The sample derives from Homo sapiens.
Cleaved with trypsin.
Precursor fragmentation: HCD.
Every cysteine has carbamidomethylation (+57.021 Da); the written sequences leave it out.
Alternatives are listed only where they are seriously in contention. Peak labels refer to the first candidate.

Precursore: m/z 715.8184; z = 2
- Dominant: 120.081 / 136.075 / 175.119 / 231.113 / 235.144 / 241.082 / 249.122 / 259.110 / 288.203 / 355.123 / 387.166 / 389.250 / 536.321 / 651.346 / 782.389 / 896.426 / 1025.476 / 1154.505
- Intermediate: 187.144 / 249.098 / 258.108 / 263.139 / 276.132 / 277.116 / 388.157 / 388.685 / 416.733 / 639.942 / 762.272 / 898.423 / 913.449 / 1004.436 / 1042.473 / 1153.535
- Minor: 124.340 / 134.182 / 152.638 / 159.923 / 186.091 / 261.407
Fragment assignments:
y1+: 175.119
y2+: 288.203
y3+: 389.250
y4+: 536.321
y5+: 651.346
y6+: 782.389
y7+: 896.426
y8+: 1025.476
y9+: 1154.505
b2+: 277.116
b2-H2O+: 259.110
b3-H2O+: 388.157
b6-H2O+: 762.272
a2+: 249.122
F immonium: 120.081
First choice: EFQ(+0.98)ENMDFTIR (prob. 50%) / EFQENMDFTIR selected as M+1 (prob. 50%)
A deamidated peptide is hard to tell from a heavier isotope of the unmodified one.
Protein match: G2/M phase-specific E3 ubiquitin-protein ligase (G2E3, Q7L622) | Protein positions: 680-690 | Precursor neutral mass: 1429.622 Da